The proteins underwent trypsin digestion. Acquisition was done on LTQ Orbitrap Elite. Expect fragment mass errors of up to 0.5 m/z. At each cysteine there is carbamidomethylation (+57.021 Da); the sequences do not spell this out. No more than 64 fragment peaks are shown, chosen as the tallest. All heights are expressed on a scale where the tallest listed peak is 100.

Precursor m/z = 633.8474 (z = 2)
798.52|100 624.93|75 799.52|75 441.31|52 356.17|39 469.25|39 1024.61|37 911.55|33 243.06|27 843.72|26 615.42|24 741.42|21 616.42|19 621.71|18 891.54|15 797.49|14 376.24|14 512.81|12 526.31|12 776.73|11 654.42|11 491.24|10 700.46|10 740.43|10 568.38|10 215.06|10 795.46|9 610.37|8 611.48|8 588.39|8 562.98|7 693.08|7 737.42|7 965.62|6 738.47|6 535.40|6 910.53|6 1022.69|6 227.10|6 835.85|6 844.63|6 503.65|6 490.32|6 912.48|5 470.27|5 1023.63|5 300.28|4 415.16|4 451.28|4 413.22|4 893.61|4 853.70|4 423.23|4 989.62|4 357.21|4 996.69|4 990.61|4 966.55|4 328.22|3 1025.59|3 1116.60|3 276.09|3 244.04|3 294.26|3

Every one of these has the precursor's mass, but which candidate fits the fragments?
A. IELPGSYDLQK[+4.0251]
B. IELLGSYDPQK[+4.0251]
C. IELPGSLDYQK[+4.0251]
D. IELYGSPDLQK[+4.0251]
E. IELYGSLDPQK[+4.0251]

(B)

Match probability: 99%
Assigned peaks:
ion	m/z
y3	376.24
y4	491.24
y5	654.42
y6	741.42
y7	798.52
y8	911.55
y9	1024.61
y9 2+	512.81
b2	243.06
b3	356.17
b4	469.25
b5	526.31
b8	891.54
b10	1116.60
y8-H2O	893.61
y10-H2O 2+	568.38
b4-H2O	451.28
a2	215.06
a3	328.22
a4	441.31
precursor-H2O 2+	624.93
b3 isotope	357.21
b4 isotope	470.27
y8 isotope	912.48
y9 isotope	1025.59